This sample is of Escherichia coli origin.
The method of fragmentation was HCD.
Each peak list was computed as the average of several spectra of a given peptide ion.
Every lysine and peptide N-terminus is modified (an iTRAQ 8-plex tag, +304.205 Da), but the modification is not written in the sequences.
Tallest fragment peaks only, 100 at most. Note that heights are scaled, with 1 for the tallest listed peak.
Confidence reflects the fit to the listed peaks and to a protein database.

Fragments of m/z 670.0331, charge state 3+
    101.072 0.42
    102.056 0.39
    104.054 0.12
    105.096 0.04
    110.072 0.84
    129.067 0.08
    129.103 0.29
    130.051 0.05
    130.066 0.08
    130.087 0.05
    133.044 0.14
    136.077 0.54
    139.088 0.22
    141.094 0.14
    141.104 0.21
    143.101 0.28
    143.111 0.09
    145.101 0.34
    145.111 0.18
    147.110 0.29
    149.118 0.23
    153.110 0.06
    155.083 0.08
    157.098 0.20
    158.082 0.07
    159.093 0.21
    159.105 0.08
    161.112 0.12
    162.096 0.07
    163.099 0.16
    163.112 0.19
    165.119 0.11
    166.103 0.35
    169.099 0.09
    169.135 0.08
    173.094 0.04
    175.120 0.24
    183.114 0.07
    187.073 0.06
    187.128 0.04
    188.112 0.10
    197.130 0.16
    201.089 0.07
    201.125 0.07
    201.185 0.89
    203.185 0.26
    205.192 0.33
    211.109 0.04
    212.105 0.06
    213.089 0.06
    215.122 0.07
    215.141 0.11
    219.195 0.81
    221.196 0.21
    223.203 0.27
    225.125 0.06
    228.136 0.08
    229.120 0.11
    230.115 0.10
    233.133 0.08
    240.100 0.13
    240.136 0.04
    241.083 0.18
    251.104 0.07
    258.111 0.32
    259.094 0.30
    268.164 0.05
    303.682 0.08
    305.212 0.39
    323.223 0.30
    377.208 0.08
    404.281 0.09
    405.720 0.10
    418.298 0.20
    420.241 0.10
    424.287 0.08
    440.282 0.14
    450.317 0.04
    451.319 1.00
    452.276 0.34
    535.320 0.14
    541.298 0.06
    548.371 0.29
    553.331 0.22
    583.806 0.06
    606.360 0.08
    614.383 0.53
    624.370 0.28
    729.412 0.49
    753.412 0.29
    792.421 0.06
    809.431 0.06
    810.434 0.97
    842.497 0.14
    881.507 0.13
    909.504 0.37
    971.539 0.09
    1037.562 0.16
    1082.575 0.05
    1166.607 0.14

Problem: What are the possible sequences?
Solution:
#1 FTAEGVQEIDYK (prob. 99%)

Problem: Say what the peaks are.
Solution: 101.072 immonium Q, 102.056 immonium E, 136.077 immonium Y, 240.100 int(AEG-H2O), 258.111 int(AEG), 305.212 intact tag, 424.287 a1+, 451.319 y1+, 535.320 b2-H2O+, 541.298 y6-H2O++, 553.331 b2+, 606.360 b3-H2O+, 614.383 y2+, 624.370 b3+, 729.412 y3+, 753.412 b4+, 792.421 b5-H2O+, 810.434 b5+, 842.497 y4+, 881.507 a6+, 909.504 b6+, 971.539 y5+, 1037.562 b7+, 1082.575 y6-NH3+, 1166.607 b8+

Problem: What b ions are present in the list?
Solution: b2, b3, b4, b5, b6, b7 and b8.

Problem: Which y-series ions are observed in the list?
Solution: y1, y2, y3, y4 and y5.

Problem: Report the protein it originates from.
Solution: Small ribosomal subunit protein bS18 (rpsR, P0A7T7), residues 13 to 24.

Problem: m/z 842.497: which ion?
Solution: The peak at m/z 842.497 belongs to y4+, i.e. the last 4 residues (IDYK), charge 1+.